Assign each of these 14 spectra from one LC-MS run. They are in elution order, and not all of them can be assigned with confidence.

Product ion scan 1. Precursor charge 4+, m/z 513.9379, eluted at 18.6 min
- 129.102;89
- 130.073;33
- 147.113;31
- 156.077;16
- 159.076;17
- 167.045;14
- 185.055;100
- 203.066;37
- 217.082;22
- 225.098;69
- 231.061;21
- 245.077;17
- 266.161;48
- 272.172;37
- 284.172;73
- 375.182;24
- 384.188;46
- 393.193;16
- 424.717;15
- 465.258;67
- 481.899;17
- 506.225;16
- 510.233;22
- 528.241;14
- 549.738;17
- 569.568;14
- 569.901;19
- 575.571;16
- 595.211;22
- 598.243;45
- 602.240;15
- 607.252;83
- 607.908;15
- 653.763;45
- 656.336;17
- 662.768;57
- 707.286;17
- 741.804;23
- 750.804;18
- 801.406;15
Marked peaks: y1 +K (147.113), y2 +H (284.172), y4 +ED (528.241), y5 +K (656.336), y6 2+ +E (393.193), b2 +DD (231.061), y1-H2O (129.102), y2-H2O (266.161), y4-H2O (510.233), y6-H2O 2+ (384.188), y8-H2O 2+ (506.225), y9-H3PO4 2+ (549.738), y10-H3PO4 2+ (607.252), y12-H3PO4 2+ (707.286), y13-H3PO4 2+ (750.804), b6-H2O (595.211), a2 (203.066)
Potential peptides:
- DDSHSAEDS(ph)EDEKEDHK, 99%
Matched intensity: 45%

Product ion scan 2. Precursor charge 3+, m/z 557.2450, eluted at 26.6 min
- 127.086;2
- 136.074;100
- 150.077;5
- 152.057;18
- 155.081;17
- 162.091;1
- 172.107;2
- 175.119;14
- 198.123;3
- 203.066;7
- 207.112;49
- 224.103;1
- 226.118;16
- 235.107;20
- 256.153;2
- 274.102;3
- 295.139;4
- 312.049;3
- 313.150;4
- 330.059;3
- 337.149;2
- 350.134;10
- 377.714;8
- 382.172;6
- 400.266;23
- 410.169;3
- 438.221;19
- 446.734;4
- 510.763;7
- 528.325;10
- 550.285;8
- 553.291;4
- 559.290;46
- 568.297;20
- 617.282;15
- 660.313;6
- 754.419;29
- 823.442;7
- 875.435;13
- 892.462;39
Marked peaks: y1 +R (175.119), y3 +PK (400.266), y4 +Q (528.325), y6 +PE (754.419), y6 2+ (377.714), y11 2+ (617.282), b2 +YA (235.107), b3 +D (350.134), y4-NH3 2+ (256.153), y7-H3PO4 (823.442), y11-H3PO4 2+ (568.297), a2 (207.112), int. PG-CO (127.086), int. PG (155.081), int. QP-CO (198.123), int. DS (203.066), int. QP (226.118), int. ADS (274.102), int. SPGA (313.150), imm Y (136.074)
Potential peptides:
- YADSPGASS(ph)PEQPKR, 90%
- YADSPGAS(ph)SPEQPKR, 5%
The peaks do not settle the modification site.
Matched intensity: 65%

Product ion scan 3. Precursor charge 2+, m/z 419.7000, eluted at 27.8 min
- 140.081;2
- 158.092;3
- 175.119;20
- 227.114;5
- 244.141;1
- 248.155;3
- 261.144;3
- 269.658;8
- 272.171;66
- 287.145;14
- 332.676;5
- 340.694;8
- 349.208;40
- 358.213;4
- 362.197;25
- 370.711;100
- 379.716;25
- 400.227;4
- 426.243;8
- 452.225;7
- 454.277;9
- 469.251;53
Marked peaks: y1 +R (175.119), y2 +P (272.171), b2 +SR (244.141), b4 +VG (400.227), y1-NH3 (158.092), b2-NH3 (227.114), b5-H3PO4 (469.251), parent-H3PO4 2+ (370.711)
Potential peptides:
- SRVGS(ph)PR, 98%
Matched intensity: 61%

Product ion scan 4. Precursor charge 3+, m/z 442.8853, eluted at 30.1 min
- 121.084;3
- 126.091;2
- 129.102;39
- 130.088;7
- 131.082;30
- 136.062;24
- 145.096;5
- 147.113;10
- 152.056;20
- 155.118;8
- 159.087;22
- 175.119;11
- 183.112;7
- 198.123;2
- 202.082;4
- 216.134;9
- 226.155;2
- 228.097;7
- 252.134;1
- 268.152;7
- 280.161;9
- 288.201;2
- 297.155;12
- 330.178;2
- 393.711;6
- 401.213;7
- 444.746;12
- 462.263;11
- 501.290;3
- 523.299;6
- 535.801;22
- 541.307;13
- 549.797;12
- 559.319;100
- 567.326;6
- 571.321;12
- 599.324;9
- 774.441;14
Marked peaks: y1 +R (175.119), y2 +L (288.201), y4 +SS (462.263), y5 +P (559.319), y5 2+ (280.161), y7 +SK (774.441), y8 2+ +N (444.746), y9 2+ +L (501.290), y5-H2O (541.307), y10-H3PO4 2+ (535.801), y11-H3PO4 2+ (571.321), b3-H3PO4 (228.097), a2 (131.082), int. SK-H2O (198.123), int. NS (202.082), int. SK (216.134), int. KP (226.155), int. NSK (330.178)
Potential peptides:
- SAS(ph)LNSKPSSLR, 95%
Matched intensity: 56%

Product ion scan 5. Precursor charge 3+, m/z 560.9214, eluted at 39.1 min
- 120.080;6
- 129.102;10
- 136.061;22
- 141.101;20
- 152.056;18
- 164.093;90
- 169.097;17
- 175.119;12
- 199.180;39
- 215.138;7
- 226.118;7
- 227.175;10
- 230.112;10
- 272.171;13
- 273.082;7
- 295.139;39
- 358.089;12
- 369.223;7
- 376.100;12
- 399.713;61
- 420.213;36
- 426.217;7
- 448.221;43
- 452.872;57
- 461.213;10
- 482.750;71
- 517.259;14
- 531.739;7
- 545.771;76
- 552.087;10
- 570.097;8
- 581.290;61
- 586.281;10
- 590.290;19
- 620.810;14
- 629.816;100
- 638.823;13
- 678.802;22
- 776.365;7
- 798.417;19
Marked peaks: y1 +R (175.119), y2 +P (272.171), y7 (798.417), y7 2+ (399.713), y9 2+ +PS(ph) (531.739), b2 +LL (227.175), y9-H3PO4 2+ (482.750), y13-H3PO4 2+ (678.802), a2 (199.180), int. PAG (226.118)
Potential peptides:
- LLPAGS(ph)PS(ph)PGSERPR, 90%
Matched intensity: 25%

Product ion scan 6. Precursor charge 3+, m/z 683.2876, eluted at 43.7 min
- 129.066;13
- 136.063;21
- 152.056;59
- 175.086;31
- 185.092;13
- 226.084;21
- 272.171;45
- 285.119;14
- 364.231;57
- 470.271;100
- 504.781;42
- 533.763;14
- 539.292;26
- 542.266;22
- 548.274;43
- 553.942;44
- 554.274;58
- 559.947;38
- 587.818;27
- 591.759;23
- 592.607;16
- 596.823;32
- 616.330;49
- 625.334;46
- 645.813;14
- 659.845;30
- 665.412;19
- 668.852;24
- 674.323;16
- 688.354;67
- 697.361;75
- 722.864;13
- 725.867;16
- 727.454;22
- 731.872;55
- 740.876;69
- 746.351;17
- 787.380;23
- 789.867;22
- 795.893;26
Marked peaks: y2 +PR (272.171), y6 (727.454), y6 2+ (364.231), y8 2+ +PD (470.271), y11 2+ +PSS(ph) (645.813), y12 2+ +G (674.323), y14 2+ +GS (746.351), y15 2+ +S (789.867), y9-H3PO4 2+ (504.781), y11-H3PO4 2+ (596.823), y12-H3PO4 2+ (625.334), y13-H3PO4 2+ (668.852), y14-H3PO4 2+ (697.361), y15-H3PO4 2+ (740.876), int. PS (185.092)
Potential peptides:
- S(ph)SSQSGSGPSS(ph)PDSVLRPR, 45%
- SS(ph)SQSGSGPSS(ph)PDSVLRPR, 30%
- SSS(ph)QSGSGPSS(ph)PDSVLRPR, 20%
The peaks do not settle the modification site.

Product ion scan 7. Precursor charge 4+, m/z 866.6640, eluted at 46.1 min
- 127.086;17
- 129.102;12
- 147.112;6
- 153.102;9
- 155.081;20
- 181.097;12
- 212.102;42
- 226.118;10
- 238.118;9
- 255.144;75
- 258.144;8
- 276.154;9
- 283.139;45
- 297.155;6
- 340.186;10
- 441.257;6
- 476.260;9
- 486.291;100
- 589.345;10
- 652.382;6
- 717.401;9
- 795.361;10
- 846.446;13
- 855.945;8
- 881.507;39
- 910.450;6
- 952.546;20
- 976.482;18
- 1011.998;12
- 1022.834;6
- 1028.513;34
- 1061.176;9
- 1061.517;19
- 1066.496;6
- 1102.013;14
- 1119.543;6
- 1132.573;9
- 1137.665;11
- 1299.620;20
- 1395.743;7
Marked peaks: y1 +K (147.112), y2 +E (276.154), y4 +PL (486.291), y8 (881.507), y8 2+ (441.257), y9 +A (952.546), y11 +GK (1137.665), y13 +EE (1395.743), y16 2+ +TDV (855.945), y30 3+ (1061.176), b2 +GP (155.081), b3 +G (212.102), b4 +A (283.139), y1-H2O (129.102), y2-H2O (258.144), y19-H3PO4 2+ (976.482), y20-H3PO4 2+ (1011.998), y22-H3PO4 2+ (1119.543), a2 (127.086), a4 (255.144), int. PQ (226.118), int. APQ (297.155), int. PLE (340.186), int. PGLAH (476.260), int. PGLAHL (589.345), y30 3+ isotope (1061.517)
Potential peptides:
- GPGAPGLAHLQESQAGS(ph)DTDVEEGKAPQAVPLEK, 80%
- GPGAPGLAHLQESQAGSDT(ph)DVEEGKAPQAVPLEK, 5%
The peaks do not settle the modification site.

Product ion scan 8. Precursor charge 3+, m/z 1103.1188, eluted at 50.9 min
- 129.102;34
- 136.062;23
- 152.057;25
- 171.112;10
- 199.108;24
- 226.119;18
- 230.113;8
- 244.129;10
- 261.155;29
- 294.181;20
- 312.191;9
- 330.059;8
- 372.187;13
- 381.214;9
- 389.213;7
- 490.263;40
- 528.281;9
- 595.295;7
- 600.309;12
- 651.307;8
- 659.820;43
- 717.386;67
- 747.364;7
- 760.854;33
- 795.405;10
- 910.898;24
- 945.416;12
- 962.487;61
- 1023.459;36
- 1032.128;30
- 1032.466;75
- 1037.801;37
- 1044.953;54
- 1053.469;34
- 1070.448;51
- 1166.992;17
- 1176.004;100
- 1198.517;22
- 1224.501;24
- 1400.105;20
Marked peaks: y2 +NK (261.155), y3 +Q (389.213), y4 +T (490.263), y7 +GAV (717.386), y11 2+ (595.295), y12 2+ +E (659.820), y14 2+ +SD (760.854), b2 +TP (199.108), b3 +L (312.191), y1-H2O (129.102), y2-NH3 (244.129), y3-NH3 (372.187), y12-NH3 2+ (651.307), b3-H2O (294.181), b4-H2O (381.214), b5-H2O (528.281), a2 (171.112), parent-H3PO4 3+ (1070.448)
Potential peptides:
- TPLSFTNPLHS(ph)DDS(ph)DSDERNSDGAVTQNK, 55%
- TPLS(ph)FT(ph)NPLHSDDSDSDERNSDGAVTQNK, 15%
The peaks do not settle the modification site.

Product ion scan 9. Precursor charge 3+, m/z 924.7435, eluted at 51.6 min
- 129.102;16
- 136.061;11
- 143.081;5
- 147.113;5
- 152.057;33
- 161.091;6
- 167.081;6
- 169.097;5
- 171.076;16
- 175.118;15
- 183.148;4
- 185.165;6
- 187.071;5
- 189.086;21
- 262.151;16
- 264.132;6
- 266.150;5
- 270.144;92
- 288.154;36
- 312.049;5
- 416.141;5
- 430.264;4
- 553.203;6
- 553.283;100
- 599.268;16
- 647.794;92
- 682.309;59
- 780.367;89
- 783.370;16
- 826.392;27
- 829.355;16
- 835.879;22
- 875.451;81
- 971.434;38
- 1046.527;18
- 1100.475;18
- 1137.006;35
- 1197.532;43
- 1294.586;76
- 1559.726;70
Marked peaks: y1 +R (175.118), y2 +S (262.151), y5 +PGH (553.283), y7 +TE (783.370), y9 +GM (971.434), y10 +E (1100.475), y11 +P (1197.532), y11 2+ (599.268), y12 +P (1294.586), y12 2+ (647.794), y15 2+ +PVS(ph) (829.355), b2 +TS (189.086), b3 +V (288.154), y13-H3PO4 2+ (682.309), y15-H3PO4 (1559.726), y15-H3PO4 2+ (780.367), b2-H2O (171.076), b3-H2O (270.144), a2 (161.091), int. GE (187.071)
Potential peptides:
- TSVLGGGEDGIEPVS(ph)PPEGMTEPGHSR, 90%
Matched intensity: 73%

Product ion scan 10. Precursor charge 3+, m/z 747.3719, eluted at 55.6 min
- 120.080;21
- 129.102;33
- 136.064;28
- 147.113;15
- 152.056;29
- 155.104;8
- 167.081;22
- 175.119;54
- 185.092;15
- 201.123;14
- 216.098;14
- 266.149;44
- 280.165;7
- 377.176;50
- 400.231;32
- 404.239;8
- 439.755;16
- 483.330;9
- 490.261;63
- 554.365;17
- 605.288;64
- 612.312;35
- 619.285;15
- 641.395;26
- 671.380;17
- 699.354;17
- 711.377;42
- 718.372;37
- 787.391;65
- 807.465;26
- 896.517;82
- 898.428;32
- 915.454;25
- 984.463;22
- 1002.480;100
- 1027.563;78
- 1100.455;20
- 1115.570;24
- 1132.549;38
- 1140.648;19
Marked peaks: y1 +R (175.119), y3 +SD (377.176), y4 +L (490.261), y5 +D (605.288), y6 +L (718.372), y9 +SQS(ph) (1100.455), b5 (483.330), b6 +A (554.365), b7 +S (641.395), b10 +PSA (896.517), b11 +M (1027.563), b12 +L (1140.648), y7-H3PO4 (787.391), y8-H3PO4 (915.454), y9-H3PO4 (1002.480), y10-H3PO4 (1115.570), b9-H2O (807.465), b9-H2O 2+ (404.239), b10-H2O 2+ (439.755), int. SP-H2O (167.081), int. SP (185.092), int. LS (201.123), int. SQ (216.098)
Potential peptides:
- KLVAAASPSAMLSQS(ph)LDLSDR, 99%
Matched intensity: 66%

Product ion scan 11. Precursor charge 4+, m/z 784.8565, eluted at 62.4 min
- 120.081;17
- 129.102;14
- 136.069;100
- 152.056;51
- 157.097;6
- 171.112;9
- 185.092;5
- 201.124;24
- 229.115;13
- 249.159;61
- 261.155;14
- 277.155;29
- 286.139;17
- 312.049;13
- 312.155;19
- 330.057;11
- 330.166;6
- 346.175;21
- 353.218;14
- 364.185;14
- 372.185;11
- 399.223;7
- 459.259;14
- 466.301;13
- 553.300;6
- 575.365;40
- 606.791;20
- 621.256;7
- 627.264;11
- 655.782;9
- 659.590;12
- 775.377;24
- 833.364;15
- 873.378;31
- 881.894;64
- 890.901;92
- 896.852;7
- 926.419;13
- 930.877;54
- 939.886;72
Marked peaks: y2 +NK (261.155), y6 (775.377), y10 2+ (655.782), y16 3+ (659.590), b2 +LY (277.155), b3 +S (364.185), y1-H2O (129.102), y3-H2O (372.185), y10-H3PO4 2+ (606.791), y16-H3PO4 2+ (939.886), b3-H2O (346.175), b4-H2O (459.259), a2 (249.159), int. GID (286.139), int. DLT-H2O (312.155), int. DLT (330.166), int. LGID (399.223)
Potential peptides:
- LYSLLGIDLTAPSNNSS(ph)PRDS(ph)PC(cam)KENK, 65%
- LYSLLGIDLTAPS(ph)NNSSPRDS(ph)PC(cam)KENK, 15%
- LYSLLGIDLTAPSNNS(ph)SPRDS(ph)PC(cam)KENK, 10%
The peaks do not settle the modification site.

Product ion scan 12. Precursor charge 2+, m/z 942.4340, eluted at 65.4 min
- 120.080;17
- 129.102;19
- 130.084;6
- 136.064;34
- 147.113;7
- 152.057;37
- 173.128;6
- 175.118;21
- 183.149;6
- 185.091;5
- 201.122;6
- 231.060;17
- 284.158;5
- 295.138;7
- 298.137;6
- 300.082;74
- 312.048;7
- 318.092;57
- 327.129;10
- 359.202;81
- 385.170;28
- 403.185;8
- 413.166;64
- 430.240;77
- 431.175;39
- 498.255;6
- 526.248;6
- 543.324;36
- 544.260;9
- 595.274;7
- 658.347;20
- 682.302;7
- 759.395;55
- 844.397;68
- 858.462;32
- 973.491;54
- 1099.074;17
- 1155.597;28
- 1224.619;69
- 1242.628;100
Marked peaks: y1 +R (175.118), y3 +PS (359.202), y4 +A (430.240), y5 +I (543.324), y6 +D (658.347), y7 +T (759.395), y8 +V (858.462), y9 +D (973.491), b2 +DD (231.060), b3 +S (318.092), b4 +I (431.175), b5 +I (544.260), y11-H3PO4 (1155.597), y12-H3PO4 (1242.628), b3-H2O (300.082), b4-H2O (413.166), b5-H2O (526.248), int. SI-CO (173.128), int. PS (185.091), int. SI (201.122)
Potential peptides:
- DDSIISS(ph)LDVTDIAPSR, 90%
- DDSIIS(ph)SLDVTDIAPSR, 10%
The peaks do not settle the modification site.
Matched intensity: 68%

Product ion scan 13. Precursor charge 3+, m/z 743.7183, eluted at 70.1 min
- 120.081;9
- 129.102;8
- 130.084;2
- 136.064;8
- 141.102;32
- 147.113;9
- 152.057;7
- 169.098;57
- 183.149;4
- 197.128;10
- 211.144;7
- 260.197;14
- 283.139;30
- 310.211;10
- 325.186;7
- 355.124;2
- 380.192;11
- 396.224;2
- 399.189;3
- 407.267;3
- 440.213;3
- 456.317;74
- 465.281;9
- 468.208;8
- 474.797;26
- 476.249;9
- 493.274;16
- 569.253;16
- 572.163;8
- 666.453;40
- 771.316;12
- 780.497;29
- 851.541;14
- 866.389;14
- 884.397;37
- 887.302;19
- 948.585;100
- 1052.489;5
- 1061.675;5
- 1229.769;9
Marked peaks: y1 +K (147.113), y2 +I (260.197), y4 +PV (456.317), y6 +PI (666.453), y7 +N (780.497), y8 +A (851.541), y9 +P (948.585), y9 2+ (474.797), y10 +L (1061.675), y12 +PA (1229.769), b5 (572.163), b8 +LSD (887.302), y1-H2O (129.102), y1-NH3 (130.084), int. PA-CO (141.102), int. PA (169.098), int. IP-CO (183.149), int. PV (197.128), int. IP (211.144), int. PAN (283.139), int. IPV (310.211), int. NPI (325.186), int. PANP (380.192), int. LPAN (396.224), int. PIPV (407.267), int. PANPI (493.274)
Potential peptides:
- TS(ph)STDLSDIPALPANPIPVIK, 35%
- TSS(ph)TDLSDIPALPANPIPVIK, 30%
- TSST(ph)DLSDIPALPANPIPVIK, 15%
- T(ph)SSTDLSDIPALPANPIPVIK, 10%
The peaks do not settle the modification site.

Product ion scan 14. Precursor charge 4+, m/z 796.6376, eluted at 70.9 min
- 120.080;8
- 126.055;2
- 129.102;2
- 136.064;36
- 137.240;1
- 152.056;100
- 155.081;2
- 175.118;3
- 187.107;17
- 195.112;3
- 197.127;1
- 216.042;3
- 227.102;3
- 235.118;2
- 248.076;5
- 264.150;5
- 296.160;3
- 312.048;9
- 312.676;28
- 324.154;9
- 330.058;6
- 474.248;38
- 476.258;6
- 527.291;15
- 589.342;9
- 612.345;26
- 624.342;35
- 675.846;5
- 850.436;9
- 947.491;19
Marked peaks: y1 +R (175.118), y5 (527.291), y5 2+ (264.150), y6 +P (624.342), y6 2+ (312.676), y8 +PE (850.436), y9 +P (947.491), y9 2+ (474.248), int. PPE (324.154), int. PHQL (476.258), int. PHQLL (589.342), imm F (120.080)
Potential peptides:
- NS(ph)FNNPAYYVLEGVPHQLLPPEPPSPAR, 20%
- NSFNNPAYY(ph)VLEGVPHQLLPPEPPSPAR, 20%
- NSFNNPAY(ph)YVLEGVPHQLLPPEPPSPAR, 15%
The peaks do not settle the modification site.

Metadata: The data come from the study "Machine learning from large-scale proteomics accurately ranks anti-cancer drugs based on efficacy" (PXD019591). Source organism: Homo sapiens. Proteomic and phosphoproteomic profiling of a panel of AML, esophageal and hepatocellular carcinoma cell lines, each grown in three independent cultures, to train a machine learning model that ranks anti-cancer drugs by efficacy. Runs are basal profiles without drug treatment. Conditions of this sample: material: cancer cell line. Protein cleavage by trypsin. Mass spectrometer used: Q Exactive Plus.